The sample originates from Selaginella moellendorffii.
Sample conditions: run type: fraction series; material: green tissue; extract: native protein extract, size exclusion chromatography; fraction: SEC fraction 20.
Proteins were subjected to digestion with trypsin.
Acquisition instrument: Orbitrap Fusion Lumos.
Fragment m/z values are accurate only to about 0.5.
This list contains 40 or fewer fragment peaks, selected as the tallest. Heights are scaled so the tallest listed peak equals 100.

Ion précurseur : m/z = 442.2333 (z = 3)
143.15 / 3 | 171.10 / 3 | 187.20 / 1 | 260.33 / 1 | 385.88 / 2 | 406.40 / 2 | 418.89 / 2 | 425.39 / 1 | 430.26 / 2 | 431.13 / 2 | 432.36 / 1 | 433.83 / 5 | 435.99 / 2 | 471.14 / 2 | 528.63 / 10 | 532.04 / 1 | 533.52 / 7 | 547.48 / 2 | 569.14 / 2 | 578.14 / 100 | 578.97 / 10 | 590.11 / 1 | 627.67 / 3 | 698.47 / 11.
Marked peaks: 143.15 -> a2, 171.10 -> b2, 385.88 -> y9 3+, 418.89 -> y10 3+, 471.14 -> y7 2+, 528.63 -> y8 2+, 533.52 -> b9 2+, 578.14 -> y9 2+, 627.67 -> y10 2+
Best hit: AVVDEHREELK [99%]
Theoretical neutral mass: 1323.6783 Da
Mass error: -0.2 ppm
Bond coverage: 5 of 10
Precursor neutral mass: 1323.678 Da
Residues whose order the peaks leave open: E5-E9, L10-K11